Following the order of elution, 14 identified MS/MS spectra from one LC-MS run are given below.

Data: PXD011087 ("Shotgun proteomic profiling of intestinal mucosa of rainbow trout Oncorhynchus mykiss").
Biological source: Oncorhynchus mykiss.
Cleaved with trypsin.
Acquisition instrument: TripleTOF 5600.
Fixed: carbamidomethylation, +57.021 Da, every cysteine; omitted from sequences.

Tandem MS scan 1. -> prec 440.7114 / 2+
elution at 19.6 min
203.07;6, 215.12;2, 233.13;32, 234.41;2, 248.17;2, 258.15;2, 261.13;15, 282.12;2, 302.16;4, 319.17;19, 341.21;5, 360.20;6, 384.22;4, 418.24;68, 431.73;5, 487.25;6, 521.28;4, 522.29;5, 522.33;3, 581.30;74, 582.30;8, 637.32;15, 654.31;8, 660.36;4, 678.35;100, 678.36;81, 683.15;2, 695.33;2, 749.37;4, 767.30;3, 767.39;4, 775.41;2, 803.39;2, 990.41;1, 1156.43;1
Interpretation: SDPYVSGR
Conf.: very strong
Bond coverage: 4 of 7
Fragment assignments:
  203.07 b2
  319.17 y3
  418.24 y4
  581.30 y5
  678.36 y6

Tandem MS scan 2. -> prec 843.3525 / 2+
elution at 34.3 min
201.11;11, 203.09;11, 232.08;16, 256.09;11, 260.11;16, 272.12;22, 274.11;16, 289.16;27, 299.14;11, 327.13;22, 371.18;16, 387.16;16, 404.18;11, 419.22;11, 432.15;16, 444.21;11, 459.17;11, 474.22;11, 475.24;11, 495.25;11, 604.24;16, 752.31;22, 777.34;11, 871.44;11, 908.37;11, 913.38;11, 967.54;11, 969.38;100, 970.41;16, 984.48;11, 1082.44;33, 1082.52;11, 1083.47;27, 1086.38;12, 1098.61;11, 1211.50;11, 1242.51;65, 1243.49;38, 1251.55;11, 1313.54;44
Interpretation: VGDTACIGCGGYADNR
Conf.: strong
Bond coverage: 7 of 15
Fragment assignments:
  232.08 internal AC
  272.12 b3
  289.16 y2
  387.16 y3-NH3
  444.21 b5
  604.24 b6
  969.38 y9
  1211.50 b12
  1242.51 y11
  1313.54 y12

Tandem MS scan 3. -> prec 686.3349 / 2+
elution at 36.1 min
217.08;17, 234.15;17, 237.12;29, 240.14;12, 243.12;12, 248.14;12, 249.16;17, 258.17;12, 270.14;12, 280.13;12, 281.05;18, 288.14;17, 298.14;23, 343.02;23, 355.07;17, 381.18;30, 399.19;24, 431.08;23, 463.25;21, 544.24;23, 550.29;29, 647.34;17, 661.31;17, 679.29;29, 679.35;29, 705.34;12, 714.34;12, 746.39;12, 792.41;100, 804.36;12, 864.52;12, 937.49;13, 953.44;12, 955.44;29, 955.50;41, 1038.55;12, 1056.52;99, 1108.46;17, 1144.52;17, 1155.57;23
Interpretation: ESVTYLESQTSK
Conf.: strong
Bond coverage: 5 of 11
Organism: Oncorhynchus mykiss
Fragment assignments:
  217.08 b2
  298.14 b3-H2O
  399.19 b4-H2O
  463.25 y4
  550.29 y5
  661.31 y6-H2O
  792.41 y7
  804.36 b7-H2O
  1056.52 y9
  1155.57 y10

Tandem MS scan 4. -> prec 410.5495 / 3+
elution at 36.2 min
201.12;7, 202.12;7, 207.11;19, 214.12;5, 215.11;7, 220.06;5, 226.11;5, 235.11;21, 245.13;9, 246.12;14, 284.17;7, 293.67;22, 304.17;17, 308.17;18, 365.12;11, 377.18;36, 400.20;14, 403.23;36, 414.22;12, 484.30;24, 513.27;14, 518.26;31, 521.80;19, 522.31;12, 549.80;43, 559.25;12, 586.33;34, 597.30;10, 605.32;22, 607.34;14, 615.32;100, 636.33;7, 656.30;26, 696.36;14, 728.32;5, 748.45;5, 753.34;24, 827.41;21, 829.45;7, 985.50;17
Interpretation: MLRVDPDVER
Conf.: very strong
Bond coverage: 6 of 9
Fragment assignments:
  201.12 b3 2+
  202.12 y3 2+
  245.13 b2
  308.17 b5 2+
  403.23 y3
  518.26 y4
  549.80 y9 2+
  597.30 y5-H2O
  615.32 b5
  827.41 b7
  985.50 y8

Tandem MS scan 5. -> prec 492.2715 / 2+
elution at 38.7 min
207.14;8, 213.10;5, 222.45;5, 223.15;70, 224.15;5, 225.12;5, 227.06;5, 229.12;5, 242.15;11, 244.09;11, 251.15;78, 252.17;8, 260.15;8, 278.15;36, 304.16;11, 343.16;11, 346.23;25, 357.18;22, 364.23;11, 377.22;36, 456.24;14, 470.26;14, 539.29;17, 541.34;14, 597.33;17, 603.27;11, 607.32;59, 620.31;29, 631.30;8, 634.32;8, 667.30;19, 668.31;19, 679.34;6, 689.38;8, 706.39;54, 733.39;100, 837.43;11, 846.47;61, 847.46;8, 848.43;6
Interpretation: HLLQDVMK
Conf.: very strong
Bond coverage: 6 of 7
Organism: Oncorhynchus mykiss
Fragment assignments:
  223.15 a2
  244.09 internal QD
  251.15 b2
  278.15 y2
  304.16 b5 2+
  343.16 internal QDV
  357.18 internal LQD
  364.23 b3
  377.22 y3
  470.26 internal LLQD
  603.27 y5-NH3
  607.32 b5
  620.31 y5
  706.39 b6
  733.39 y6
  837.43 b7
  846.47 y7

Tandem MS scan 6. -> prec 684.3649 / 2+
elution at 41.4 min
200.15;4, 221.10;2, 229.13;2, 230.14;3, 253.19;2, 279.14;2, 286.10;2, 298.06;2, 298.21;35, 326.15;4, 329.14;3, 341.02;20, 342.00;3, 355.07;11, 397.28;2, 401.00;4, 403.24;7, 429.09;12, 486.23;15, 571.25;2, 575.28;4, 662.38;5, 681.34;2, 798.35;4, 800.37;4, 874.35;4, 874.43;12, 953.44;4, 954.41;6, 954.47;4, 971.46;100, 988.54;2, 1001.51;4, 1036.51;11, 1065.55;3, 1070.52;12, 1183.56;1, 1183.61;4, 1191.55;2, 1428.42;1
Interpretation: AIIVPGNGAGDVER
Conf.: strong
Bond coverage: 4 of 13
Organism: Oncorhynchus mykiss
Fragment assignments:
  298.21 b3
  397.28 b4
  486.23 y10 2+
  575.28 y5
  800.37 y8-NH3
  953.44 y10-H2O
  954.41 y10-NH3
  971.46 y10
  1070.52 y11
  1183.61 y12

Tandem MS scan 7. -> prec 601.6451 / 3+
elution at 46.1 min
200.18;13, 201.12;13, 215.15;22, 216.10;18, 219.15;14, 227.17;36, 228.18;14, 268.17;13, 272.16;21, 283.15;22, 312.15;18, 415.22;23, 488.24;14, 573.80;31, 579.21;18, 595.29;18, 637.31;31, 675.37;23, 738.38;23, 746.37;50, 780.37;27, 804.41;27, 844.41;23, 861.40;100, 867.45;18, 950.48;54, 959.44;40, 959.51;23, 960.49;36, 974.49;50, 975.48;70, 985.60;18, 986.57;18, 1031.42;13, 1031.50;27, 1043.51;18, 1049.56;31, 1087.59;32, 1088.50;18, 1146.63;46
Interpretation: VDLTNNPVAVDHIHMK
Conf.: strong
Bond coverage: 6 of 15
Fragment assignments:
  415.22 y3
  573.80 y10 2+
  738.38 y13 2+
  780.37 y6
  950.48 y8
  1049.56 y9

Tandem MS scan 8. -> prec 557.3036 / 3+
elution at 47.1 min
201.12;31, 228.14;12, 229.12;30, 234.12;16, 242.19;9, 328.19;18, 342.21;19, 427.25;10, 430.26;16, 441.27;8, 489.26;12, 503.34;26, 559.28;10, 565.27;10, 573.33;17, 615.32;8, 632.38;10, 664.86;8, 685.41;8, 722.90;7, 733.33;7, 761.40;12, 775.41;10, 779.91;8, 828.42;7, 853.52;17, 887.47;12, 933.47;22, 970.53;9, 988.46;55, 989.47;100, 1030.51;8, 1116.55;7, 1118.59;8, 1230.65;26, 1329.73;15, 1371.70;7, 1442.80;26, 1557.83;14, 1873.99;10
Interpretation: IDLVIKPGTDEGVEGK
Conf.: strong
Bond coverage: 7 of 15
Fragment assignments:
  201.12 a2
  229.12 b2
  328.19 internal DLV
  342.21 b3
  441.27 b4
  489.26 y5
  615.32 y12 2+
  664.86 y13 2+
  733.33 y7
  988.46 y10
  1116.55 y11

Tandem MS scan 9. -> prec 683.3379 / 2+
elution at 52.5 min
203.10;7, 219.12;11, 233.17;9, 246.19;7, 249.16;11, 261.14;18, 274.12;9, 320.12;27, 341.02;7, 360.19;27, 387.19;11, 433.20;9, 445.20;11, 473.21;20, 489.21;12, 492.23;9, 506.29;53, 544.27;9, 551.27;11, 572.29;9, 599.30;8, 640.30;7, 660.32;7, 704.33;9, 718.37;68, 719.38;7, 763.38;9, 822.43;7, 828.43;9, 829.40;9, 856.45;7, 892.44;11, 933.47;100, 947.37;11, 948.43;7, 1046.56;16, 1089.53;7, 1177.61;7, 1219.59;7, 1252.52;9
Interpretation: GDFLSQPDPYVK
Conf.: strong
Bond coverage: 5 of 11
Fragment assignments:
  246.19 y2
  320.12 b3
  433.20 b4
  506.29 y4
  718.37 y6
  828.43 y7-H2O
  829.40 y7-NH3
  933.47 y8
  1046.56 y9

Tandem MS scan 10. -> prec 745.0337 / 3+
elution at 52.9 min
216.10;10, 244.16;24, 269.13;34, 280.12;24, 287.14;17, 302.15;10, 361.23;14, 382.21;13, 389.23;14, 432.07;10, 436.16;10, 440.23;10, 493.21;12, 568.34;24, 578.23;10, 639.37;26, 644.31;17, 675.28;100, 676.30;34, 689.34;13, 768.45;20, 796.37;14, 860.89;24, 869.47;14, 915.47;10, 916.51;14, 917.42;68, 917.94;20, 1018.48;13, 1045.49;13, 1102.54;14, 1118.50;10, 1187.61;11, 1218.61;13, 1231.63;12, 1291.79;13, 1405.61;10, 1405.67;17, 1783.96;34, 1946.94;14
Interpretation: GGTAILESVSSEGKELPGCEGR
Conf.: strong
Bond coverage: 10 of 21
Fragment assignments:
  216.10 b3
  269.13 b4-H2O
  382.21 b5-H2O
  578.23 y5
  675.28 y6
  796.37 y15 2+
  860.89 y16 2+
  915.47 b10
  917.42 y8
  1045.49 y9
  1102.54 y10
  1946.94 y18

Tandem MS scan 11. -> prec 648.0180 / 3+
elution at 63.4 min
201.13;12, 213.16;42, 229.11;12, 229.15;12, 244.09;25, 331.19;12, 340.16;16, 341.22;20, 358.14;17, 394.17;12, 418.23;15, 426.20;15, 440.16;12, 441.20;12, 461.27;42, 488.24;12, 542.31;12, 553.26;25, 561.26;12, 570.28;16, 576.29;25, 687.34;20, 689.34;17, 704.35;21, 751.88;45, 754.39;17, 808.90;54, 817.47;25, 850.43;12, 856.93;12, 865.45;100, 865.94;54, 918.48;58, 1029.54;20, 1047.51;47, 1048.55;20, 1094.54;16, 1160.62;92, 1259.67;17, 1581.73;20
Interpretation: LVLNGGEVLETLQDKGEK
Conf.: very strong
Bond coverage: 10 of 17
Fragment assignments:
  213.16 b2
  461.27 y4
  576.29 y5
  687.34 y6-NH3
  704.35 y6
  751.88 y14 2+
  808.90 y15 2+
  856.93 y16-NH3 2+
  865.45 y16 2+
  918.48 y8
  1047.51 y9
  1160.62 y10
  1259.67 y11

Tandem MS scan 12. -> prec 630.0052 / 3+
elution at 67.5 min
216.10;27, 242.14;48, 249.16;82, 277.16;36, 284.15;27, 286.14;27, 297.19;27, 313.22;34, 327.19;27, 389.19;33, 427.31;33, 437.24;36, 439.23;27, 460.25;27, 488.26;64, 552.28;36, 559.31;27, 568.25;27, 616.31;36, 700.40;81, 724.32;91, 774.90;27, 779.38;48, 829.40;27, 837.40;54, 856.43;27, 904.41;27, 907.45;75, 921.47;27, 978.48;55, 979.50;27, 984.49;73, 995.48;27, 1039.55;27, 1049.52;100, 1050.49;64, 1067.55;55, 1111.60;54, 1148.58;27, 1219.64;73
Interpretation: LAGVSGALAVAAGAYGAHGFK
Conf.: strong
Bond coverage: 8 of 20
Organism: Oncorhynchus mykiss
Fragment assignments:
  216.10 internal SGA
  277.16 y2-NH3
  488.26 y4
  616.31 y6
  779.38 y7
  907.45 y9
  978.48 y10
  1049.52 y11
  1148.58 y12
  1219.64 y13

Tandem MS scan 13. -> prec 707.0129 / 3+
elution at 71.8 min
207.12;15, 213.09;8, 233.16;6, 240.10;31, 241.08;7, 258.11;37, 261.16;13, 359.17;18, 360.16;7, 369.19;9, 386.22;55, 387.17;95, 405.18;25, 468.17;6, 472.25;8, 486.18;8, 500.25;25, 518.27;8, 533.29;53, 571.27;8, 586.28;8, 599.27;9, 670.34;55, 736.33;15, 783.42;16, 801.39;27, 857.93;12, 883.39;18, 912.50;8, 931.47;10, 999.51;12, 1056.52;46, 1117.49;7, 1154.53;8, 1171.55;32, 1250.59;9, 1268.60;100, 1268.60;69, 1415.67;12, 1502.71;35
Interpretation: EQFLVSFPDGSEIHFPNR
Conf.: very strong
Bond coverage: 13 of 17
Fragment assignments:
  213.09 internal PD
  233.16 internal FL-CO
  240.10 b2-H2O
  241.08 b2-NH3
  258.11 b2
  261.16 internal FL
  359.17 internal FPN
  369.19 y3-NH3
  386.22 y3
  387.17 b3-H2O
  405.18 b3
  486.18 internal PDGSE
  500.25 y8 2+
  518.27 b4
  533.29 y4
  586.28 y10 2+
  599.27 internal PDGSEI
  670.34 y5
  783.42 y6
  801.39 y14 2+
  857.93 y15 2+
  931.47 y16 2+
  999.51 y8
  1056.52 y9
  1154.53 y10-NH3
  1171.55 y10
  1250.59 y11-H2O
  1268.60 y11
  1415.67 y12
  1502.71 y13

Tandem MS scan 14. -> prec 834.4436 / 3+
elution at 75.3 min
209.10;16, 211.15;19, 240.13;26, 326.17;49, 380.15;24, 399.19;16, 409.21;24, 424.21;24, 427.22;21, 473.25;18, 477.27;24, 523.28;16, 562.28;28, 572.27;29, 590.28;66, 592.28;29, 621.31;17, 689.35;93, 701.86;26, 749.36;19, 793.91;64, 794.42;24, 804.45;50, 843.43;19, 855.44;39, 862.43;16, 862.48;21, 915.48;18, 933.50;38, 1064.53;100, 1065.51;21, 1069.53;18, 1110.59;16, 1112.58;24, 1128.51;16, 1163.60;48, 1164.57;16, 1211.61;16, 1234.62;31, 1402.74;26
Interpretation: LLPLDTYVPSPAAVMELVDSDKK
Conf.: strong
Bond coverage: 10 of 22
Organism: Oncorhynchus mykiss
Fragment assignments:
  240.13 internal PAA
  326.17 internal PLD
  380.15 internal DTY
  427.22 internal PLDT
  477.27 y4
  523.28 internal PSPAAV
  590.28 internal PLDTY
  592.28 y5
  689.35 internal PLDTYV
  701.86 y13 2+
  793.91 y15 2+
  804.45 y7
  843.43 y16 2+
  915.48 y8-H2O
  933.50 y8
  1064.53 y9
  1163.60 y10
  1234.62 y11
  1402.74 y13